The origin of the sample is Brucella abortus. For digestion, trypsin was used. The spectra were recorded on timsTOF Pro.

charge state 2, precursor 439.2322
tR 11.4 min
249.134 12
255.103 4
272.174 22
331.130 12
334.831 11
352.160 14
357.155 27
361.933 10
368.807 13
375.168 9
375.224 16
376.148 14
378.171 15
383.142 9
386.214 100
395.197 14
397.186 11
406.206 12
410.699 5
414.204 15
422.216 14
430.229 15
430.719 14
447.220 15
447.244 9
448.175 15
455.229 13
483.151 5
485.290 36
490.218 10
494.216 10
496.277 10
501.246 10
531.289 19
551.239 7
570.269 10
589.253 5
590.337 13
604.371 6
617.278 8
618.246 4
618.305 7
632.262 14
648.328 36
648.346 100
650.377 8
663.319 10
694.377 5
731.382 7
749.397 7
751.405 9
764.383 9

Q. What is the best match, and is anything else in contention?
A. QTYVNPR
Chance of being right: 99%

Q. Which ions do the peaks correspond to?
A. y2 (272.174); b3-H2O (375.168); b3-NH3 (376.148); y3 (386.214); precursor-H2O(2+) (430.229); precursor-NH3(2+) (430.719); y4 (485.290); b5-NH3 (589.253); y5 (648.346); y6-H2O (731.382); y6 (749.397)

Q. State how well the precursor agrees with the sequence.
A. theoretical_mz=439.2300; error=+5.1 ppm.